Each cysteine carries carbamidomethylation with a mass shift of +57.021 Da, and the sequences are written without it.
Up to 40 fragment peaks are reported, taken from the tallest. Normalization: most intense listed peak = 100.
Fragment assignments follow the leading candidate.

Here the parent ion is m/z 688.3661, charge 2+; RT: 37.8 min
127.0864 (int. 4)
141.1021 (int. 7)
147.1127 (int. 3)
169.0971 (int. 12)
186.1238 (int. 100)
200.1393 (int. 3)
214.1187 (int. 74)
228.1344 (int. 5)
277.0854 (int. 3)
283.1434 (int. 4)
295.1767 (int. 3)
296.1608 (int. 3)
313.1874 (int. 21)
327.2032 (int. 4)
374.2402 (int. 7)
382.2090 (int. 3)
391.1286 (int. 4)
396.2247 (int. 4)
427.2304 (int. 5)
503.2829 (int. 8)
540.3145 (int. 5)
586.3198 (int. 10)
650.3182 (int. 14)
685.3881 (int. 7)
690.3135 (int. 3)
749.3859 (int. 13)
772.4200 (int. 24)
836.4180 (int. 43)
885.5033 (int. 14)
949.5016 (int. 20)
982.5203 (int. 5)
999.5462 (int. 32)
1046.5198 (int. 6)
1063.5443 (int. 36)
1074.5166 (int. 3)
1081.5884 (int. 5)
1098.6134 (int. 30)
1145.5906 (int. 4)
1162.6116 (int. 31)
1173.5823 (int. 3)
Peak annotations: 147.1127 is y1, 374.2402 is y3, 503.2829 is y4, 650.3182 is y5, 749.3859 is y6, 836.4180 is y7, 949.5016 is y8, 1063.5443 is y9, 1162.6116 is y10, 214.1187 is b2, 313.1874 is b3, 427.2304 is b4, 540.3145 is b5, 586.3198 is y5-CH4SO, 685.3881 is y6-CH4SO, 772.4200 is y7-CH4SO, 885.5033 is y8-CH4SO, 999.5462 is y9-CH4SO, 1046.5198 is y9-NH3, 1098.6134 is y10-CH4SO, 1145.5906 is y10-NH3, 295.1767 is b3-H2O, 296.1608 is b3-NH3, 186.1238 is a2, 200.1393 is internal-NL-CO, 228.1344 is internal-NL, 277.0854 is internal-M(+15.99)E, 327.2032 is internal-VNL, 391.1286 is internal-M(+15.99)EN
Candidate peptides:
- NVVNLSVM(+15.99)ENLK 0.99
Formula: C58H102N16O20S
Share of listed intensity explained: 91%
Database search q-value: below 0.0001
Observed mass: 1374.718 Da
Residues whose order the peaks leave open: N1-V2, N10-L11

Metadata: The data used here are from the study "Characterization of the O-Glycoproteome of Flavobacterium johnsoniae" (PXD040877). Organism(s): Flavobacterium johnsoniae UW101. Sample conditions: strain: UW101; extract: SDS-PAGE gel bands, trypsin digest. Proteins were cut into peptides with trypsin. Instrument of acquisition: Orbitrap Fusion Lumos.